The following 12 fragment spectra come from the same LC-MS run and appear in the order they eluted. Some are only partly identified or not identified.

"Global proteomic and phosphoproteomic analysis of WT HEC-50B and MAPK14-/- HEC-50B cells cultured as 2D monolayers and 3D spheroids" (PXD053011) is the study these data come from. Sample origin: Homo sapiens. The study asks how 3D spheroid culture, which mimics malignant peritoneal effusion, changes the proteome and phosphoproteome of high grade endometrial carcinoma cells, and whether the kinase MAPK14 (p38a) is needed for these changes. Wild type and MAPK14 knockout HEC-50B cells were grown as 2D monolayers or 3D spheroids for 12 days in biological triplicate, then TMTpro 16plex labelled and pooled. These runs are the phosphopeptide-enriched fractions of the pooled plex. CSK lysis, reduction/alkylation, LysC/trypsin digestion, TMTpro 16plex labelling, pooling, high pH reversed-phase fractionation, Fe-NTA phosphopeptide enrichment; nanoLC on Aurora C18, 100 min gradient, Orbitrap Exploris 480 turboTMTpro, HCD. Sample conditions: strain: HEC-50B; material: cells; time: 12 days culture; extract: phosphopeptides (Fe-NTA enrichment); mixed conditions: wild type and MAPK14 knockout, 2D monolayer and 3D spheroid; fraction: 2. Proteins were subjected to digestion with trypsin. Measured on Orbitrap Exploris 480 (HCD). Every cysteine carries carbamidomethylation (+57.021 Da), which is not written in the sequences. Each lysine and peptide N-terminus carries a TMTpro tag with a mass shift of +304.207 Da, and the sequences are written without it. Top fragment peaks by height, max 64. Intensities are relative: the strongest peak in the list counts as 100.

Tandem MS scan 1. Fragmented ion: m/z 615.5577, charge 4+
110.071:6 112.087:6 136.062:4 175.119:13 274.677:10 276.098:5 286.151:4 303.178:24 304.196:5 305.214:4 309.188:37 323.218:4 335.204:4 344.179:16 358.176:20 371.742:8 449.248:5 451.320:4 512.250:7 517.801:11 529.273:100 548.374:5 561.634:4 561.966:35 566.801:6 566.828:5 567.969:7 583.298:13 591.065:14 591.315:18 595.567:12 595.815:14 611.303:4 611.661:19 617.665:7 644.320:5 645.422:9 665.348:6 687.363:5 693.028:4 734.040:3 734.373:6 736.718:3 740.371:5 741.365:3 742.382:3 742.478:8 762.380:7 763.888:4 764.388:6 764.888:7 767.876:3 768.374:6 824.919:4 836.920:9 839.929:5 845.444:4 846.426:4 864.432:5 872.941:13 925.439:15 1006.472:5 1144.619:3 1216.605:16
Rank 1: SRS[+79.9663]PITTNHRPSPDPEQR
Probability correct: 85%
Monoisotopic mass: 2458.2039 Da; Error: -0.9 ppm; Bond coverage: 7 of 17; Protein: Transcription factor ETV6 (ETV6, P41212); Position in protein: 182-199; Protein's organism: Homo sapiens
Ion assignments:
imm(H)	110.071
imm(R-NH3)	112.087
y1	175.119
b2²⁺	274.677
y2-NH3	286.151
y2	303.178
intact tag	305.214
b3-H3PO4²⁺	309.188
b3²⁺	358.176
y13³⁺	512.250
y4	529.273
parent-H3PO4⁴⁺	591.065
parent-H3PO4⁴⁺ M+1	591.315
parent-NH3⁴⁺	611.303
b14³⁺	644.320
b17³⁺	762.380
y13²⁺	767.876
y13²⁺ M+1	768.374
y15-NH3²⁺	864.432
y15²⁺	872.941
y8	925.439

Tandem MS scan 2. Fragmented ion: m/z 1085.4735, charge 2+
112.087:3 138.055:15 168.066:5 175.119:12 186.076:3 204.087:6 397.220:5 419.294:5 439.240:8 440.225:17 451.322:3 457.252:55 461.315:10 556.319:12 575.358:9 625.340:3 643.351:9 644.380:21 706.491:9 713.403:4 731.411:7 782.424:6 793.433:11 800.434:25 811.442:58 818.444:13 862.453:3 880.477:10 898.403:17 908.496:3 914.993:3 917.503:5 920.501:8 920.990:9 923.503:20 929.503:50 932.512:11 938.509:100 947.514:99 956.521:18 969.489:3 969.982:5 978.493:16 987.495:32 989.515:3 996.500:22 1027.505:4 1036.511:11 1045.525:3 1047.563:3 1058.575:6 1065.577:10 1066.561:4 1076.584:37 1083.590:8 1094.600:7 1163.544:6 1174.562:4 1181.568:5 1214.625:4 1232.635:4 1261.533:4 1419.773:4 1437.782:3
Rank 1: RNS[+79.9663]SS[+79.9663]PVS[+79.9663]PASVPGQR
Probability correct: 75%
Not ruled out: RNSS[+79.9663]S[+79.9663]PVS[+79.9663]PASVPGQR (prob. 20%)
Protein: Probable E3 ubiquitin-protein ligase IRF2BPL (IRF2BPL, Q9H1B7); Position in protein: 655-670; Protein's organism: Homo sapiens
Ion assignments, taking the likeliest candidate:
imm(R-NH3)	112.087
y1	175.119
y8-H2O²⁺	397.220
y4-H2O	439.240
y4-NH3	440.225
y4	457.252
b1	461.315
y5	556.319
b2	575.358
y6-H2O	625.340
y6	643.351
b3-H3PO4	644.380
b4-H3PO4	731.411
y8-H2O	793.433
y8	811.442
b5-H3PO4	898.403
y11-H3PO4	1076.584
y11	1174.562
b8-H3PO4	1261.533

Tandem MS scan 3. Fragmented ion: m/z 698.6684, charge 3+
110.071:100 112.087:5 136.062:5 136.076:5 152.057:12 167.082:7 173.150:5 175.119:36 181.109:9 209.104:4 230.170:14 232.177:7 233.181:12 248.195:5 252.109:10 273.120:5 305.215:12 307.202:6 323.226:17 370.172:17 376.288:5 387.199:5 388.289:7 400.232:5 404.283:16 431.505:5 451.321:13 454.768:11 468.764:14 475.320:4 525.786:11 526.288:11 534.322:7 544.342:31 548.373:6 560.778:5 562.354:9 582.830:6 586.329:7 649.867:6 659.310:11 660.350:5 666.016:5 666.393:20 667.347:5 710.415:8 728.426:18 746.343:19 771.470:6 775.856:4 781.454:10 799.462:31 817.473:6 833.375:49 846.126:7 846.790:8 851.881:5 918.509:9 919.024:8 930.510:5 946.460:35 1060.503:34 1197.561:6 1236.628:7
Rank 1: VASPS[+79.9663]AHNISSSGGAPDR
Probability correct: 70%
Not ruled out: VAS[+79.9663]PSAHNISSSGGAPDR (prob. 30%)
Protein: Serine/threonine-protein kinase MARK2 (MARK2, Q7KZI7); Position in protein: 567-584; Protein's organism: Homo sapiens
Ion assignments, taking the likeliest candidate:
imm(H)	110.071
imm(R-NH3)	112.087
y1	175.119
AH-CO internal	181.109
AH internal	209.104
HN internal	252.109
y2-NH3	273.120
intact tag	305.215
y3-NH3	370.172
a1	376.288
y3	387.199
b1	404.283
b7-H3PO4²⁺	468.764
b2	475.320
b8-H3PO4²⁺	525.786
b8-H3PO4²⁺ M+1	526.288
b3-H2O	544.342
b3	562.354
y7	659.310
parent-H3PO4³⁺	666.016
b5-H3PO4	728.426
y8	746.343
b6-H3PO4	799.462
y9	833.375
y10	946.460
y11	1060.503
y12	1197.561

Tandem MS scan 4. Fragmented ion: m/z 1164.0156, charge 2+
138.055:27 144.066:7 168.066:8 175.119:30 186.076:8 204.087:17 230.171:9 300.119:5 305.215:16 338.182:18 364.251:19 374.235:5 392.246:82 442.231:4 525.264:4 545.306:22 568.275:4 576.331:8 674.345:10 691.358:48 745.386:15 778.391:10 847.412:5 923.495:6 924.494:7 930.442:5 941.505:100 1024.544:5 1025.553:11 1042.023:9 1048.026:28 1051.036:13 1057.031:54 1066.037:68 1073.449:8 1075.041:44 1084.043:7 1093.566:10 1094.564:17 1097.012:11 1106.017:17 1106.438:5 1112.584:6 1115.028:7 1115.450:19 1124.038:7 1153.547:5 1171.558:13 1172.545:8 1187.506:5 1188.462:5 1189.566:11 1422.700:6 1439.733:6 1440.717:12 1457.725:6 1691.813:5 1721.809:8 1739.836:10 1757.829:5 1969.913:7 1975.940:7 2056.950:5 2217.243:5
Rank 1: SPSDSS[+79.9663]TAST[+79.9663]PVAEQIER isolated at M+1
Probability correct: 50%
Not ruled out: SPSDSSTAS[+79.9663]T[+79.9663]PVAEQIER isolated at M+1 (prob. 25%); SPSDSST[+79.9663]AST[+79.9663]PVAEQIER isolated at M+1 (prob. 15%)
Protein: Drebrin (DBN1, Q16643); Position in protein: 337-354; Protein's organism: Homo sapiens
Ion assignments, taking the likeliest candidate:
y1	175.119
PSD internal	300.119
intact tag	305.215
a1	364.251
b1	392.246
AEQI internal	442.231
PVAEQ internal	525.264
y4	545.306
b3	576.331
y5	674.345
b4	691.358
y6	745.386
b5	778.391
b6-H3PO4	847.412
y8-H2O	923.495
y8-H2O M+1	924.494
y8	941.505
y9-H3PO4	1024.544
y9-H3PO4 M+1	1025.553

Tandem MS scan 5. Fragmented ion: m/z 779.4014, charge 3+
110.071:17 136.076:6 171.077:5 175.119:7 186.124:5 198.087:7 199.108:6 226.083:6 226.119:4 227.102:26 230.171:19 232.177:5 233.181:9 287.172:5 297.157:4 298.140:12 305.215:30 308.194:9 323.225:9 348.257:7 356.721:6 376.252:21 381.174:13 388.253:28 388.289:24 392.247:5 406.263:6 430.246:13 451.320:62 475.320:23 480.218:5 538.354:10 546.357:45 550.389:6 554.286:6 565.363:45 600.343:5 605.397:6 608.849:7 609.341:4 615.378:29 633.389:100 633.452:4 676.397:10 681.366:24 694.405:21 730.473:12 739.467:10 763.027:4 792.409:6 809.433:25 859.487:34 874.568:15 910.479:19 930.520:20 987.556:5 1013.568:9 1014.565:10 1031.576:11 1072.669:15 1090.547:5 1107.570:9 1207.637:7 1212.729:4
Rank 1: AVASPEATVS[+79.9663]QTDENK isolated at M+1
Probability correct: 85%
Monoisotopic mass: 2334.1601 Da; Bond coverage: 12 of 15
Ion assignments:
PE-CO internal	199.108
PE internal	227.102
PEA internal	298.140
intact tag	305.215
a1	348.257
b1	376.252
y1	451.320
b2	475.320
b3	546.357
y7-H3PO4²⁺	554.286
y2	565.363
a4	605.397
b4-H2O	615.378
b4	633.389
y3-H2O	676.397
y3	694.405
y4-NH3	792.409
y4	809.433
b6	859.487
y5	910.479
b7	930.520
b8-H2O	1013.568
b8-H2O M+1	1014.565
b8	1031.576
y7-H3PO4	1107.570

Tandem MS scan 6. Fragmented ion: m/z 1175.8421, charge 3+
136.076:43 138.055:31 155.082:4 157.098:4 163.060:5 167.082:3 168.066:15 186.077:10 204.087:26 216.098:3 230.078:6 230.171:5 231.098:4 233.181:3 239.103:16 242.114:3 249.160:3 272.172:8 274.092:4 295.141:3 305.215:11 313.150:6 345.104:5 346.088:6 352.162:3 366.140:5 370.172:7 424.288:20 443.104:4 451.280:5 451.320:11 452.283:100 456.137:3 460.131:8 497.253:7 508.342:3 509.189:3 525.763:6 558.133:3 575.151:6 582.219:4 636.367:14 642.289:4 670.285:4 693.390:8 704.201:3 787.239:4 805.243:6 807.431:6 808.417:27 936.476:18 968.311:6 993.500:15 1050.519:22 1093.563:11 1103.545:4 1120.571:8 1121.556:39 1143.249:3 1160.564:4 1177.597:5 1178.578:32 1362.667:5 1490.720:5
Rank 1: FPSGN[+0.9840]QGGAGPSQGSGGGTGGSVYTEDNDDDLYG
Probability correct: 80%
Not ruled out: FPSGNQ[+0.9840]GGAGPSQGSGGGTGGSVYTEDNDDDLYG (prob. 10%)
Protein: Transitional endoplasmic reticulum ATPase (VCP, P55072); Position in protein: 773-806; Protein's organism: Homo sapiens
Ion assignments, taking the likeliest candidate:
imm(Y)	136.076
GP internal	155.082
SQ internal	216.098
DN internal	230.078
TE internal	231.098
y2	239.103
PSG internal	242.114
PSQ-H2O internal	295.141
intact tag	305.215
PSQ internal	313.150
DND internal	345.104
DDD internal	346.088
GPSQ internal	370.172
a1	424.288
b1	452.283
DNDD internal	460.131
YTED internal	509.189
b3	636.367
b4	693.390
b5	808.417
b6	936.476
b7	993.500
b8	1050.519
a9	1093.563
b9-H2O	1103.545
b9	1121.556
b10-H2O	1160.564
b10	1178.578
b12	1362.667
b13	1490.720

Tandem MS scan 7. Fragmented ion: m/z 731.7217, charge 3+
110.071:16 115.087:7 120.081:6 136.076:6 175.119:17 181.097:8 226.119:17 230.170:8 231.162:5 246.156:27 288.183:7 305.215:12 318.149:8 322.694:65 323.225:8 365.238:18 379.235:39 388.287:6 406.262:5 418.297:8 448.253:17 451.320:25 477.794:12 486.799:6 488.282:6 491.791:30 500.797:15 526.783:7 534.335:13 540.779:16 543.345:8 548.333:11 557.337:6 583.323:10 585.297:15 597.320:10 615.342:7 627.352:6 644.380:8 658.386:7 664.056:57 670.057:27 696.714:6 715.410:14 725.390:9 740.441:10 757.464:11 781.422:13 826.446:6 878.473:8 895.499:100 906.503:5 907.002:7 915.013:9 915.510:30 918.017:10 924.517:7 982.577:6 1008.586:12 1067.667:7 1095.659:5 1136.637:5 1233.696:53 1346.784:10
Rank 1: unidentified

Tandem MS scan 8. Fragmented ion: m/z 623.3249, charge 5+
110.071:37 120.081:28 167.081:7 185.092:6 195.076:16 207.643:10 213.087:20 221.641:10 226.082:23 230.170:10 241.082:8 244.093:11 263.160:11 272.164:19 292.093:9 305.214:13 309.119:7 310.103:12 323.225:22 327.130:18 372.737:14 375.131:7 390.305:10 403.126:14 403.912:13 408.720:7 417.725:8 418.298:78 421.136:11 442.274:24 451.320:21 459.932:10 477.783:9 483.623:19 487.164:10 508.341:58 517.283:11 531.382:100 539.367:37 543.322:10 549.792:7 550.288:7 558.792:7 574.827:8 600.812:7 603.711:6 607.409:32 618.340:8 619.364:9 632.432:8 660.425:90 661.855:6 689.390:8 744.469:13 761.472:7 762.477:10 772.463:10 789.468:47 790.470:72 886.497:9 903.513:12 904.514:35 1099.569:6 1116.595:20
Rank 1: DLRHTFSGVASVESSSGEAFHVGK
Probability correct: 75%
Ion assignments:
imm(H)	110.071
imm(F)	120.081
intact tag	305.214
y4²⁺	372.737
y1	451.320
y2	508.341
y8²⁺	574.827
y3	607.409
y9²⁺	618.340
y10²⁺	661.855
y4	744.469

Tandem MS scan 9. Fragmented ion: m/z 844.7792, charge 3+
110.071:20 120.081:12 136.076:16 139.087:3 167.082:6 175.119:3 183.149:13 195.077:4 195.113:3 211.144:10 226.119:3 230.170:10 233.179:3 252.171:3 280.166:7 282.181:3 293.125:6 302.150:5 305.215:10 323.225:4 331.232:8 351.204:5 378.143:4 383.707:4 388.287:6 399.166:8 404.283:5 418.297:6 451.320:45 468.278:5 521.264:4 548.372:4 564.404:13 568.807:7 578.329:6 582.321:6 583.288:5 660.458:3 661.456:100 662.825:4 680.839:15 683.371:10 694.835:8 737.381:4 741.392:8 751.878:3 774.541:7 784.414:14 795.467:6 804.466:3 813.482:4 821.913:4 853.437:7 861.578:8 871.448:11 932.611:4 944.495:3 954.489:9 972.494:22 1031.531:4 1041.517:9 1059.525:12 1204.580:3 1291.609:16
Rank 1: YNTTSTSYS[+79.9663]PLASLPLK isolated at M+1
Probability correct: 90%
Not ruled out: YNTTSTS[+79.9663]YSPLASLPLK isolated at M+1 (prob. 5%)
Monoisotopic mass: 2530.3217 Da; Bond coverage: 13 of 16; Protein: Zinc finger protein PLAGL1 (PLAGL1, Q9UM63); Position in protein: 303-319; Protein's organism: Homo sapiens
Ion assignments, taking the likeliest candidate:
imm(Y)	136.076
PL-CO internal	183.149
PL internal	211.144
PLA internal	282.181
intact tag	305.215
y3²⁺	331.232
S[+79.9663]PL internal	378.143
y1	451.320
b1	468.278
y2	564.404
b2	582.321
y3	661.456
b3	683.371
y4	774.541
b4	784.414
b5-H2O	853.437
y5	861.578
b5	871.448
y6	932.611
a6	944.495
b6-H2O	954.489
b6	972.494
a7	1031.531
b7-H2O	1041.517
b7	1059.525
b8-H2O	1204.580
b9-H3PO4	1291.609

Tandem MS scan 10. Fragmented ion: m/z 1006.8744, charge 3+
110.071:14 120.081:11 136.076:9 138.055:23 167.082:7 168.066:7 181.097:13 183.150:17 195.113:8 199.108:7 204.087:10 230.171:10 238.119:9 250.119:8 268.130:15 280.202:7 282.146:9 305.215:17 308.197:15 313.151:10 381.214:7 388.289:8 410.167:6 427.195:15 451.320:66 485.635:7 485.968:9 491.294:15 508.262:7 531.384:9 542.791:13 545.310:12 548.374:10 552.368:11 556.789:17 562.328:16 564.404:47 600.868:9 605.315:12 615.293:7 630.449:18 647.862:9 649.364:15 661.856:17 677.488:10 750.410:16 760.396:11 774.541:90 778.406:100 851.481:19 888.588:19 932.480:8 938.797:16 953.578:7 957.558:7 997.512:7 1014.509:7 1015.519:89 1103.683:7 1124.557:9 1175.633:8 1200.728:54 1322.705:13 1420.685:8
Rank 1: WASEPGT[+79.9663]PPLPTSLPSQNPILK
Probability correct: 99%
Monoisotopic mass: 3017.6124 Da; Error: -3.7 ppm; Bond coverage: 14 of 21; Protein: Serrate RNA effector molecule homolog (SRRT, Q9BXP5); Position in protein: 538-559; Protein's organism: Homo sapiens
Ion assignments:
PT-H2O internal	181.097
PP internal	195.113
PT internal	199.108
intact tag	305.215
PPL internal	308.197
PSQ internal	313.151
PSQN internal	427.195
y1	451.320
b1	491.294
b2	562.328
y2	564.404
y8²⁺	600.868
b3	649.364
y3	677.488
a4	750.410
b4-H2O	760.396
y4	774.541
b4	778.406
y5	888.588
b6	932.480
y15²⁺	953.578
b7-H3PO4	1015.519
y7	1103.683
y8	1200.728
b10-H3PO4	1322.705
b10	1420.685

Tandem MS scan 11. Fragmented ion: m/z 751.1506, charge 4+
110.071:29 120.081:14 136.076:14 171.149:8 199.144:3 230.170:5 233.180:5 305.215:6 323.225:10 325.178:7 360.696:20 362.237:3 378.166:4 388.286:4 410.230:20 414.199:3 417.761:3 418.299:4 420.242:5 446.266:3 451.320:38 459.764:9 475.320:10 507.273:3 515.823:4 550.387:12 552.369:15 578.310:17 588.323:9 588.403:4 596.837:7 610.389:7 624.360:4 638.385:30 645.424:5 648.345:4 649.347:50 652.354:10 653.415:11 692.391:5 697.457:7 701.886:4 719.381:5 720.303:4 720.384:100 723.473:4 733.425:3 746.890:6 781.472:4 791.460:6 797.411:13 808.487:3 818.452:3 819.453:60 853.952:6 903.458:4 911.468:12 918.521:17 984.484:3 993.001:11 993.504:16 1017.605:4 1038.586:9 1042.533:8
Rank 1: none found

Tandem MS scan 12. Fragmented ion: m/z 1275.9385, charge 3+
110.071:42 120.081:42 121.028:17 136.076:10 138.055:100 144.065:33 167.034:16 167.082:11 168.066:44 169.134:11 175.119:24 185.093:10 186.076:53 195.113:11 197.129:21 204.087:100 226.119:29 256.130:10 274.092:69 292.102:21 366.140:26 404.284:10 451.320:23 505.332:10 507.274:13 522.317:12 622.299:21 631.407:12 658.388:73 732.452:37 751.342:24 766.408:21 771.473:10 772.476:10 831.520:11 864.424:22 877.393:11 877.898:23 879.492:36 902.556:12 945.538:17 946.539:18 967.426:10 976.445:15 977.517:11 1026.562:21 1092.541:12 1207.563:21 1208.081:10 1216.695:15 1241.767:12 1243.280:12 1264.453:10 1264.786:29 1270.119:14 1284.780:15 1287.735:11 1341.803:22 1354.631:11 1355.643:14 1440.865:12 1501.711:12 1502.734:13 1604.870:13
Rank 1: SDDELLDDFFHDQSTATS[+79.9663]QAGTLSSIPTALTR isolated at M+2
Probability correct: 35%
Not ruled out: SDDELLDDFFHDQS[+79.9663]TATSQAGTLSSIPTALTR isolated at M+2 (prob. 30%); SDDELLDDFFHDQST[+79.9663]ATSQAGTLSSIPTALTR isolated at M+2 (prob. 15%); SDDELLDDFFHDQSTAT[+79.9663]SQAGTLSSIPTALTR isolated at M+2 (prob. 15%)
Protein: E3 ubiquitin-protein ligase HUWE1 (HUWE1, Q7Z6Z7); Position in protein: 2619-2650; Protein's organism: Homo sapiens
Ion assignments, taking the likeliest candidate:
imm(H)	110.071
imm(F)	120.081
y1	175.119
b2	507.274
b3	622.299
y6	658.388
b4	751.342
y7	771.473
y7 M+1	772.476
b5	864.424
b12²⁺	877.393
b12²⁺ M+1	877.898
y9	945.538
y9 M+1	946.539
b6	977.517
b7	1092.541
b8	1207.563
y12	1216.695
y13	1287.735
b9	1354.631
b9 M+1	1355.643
b10	1501.711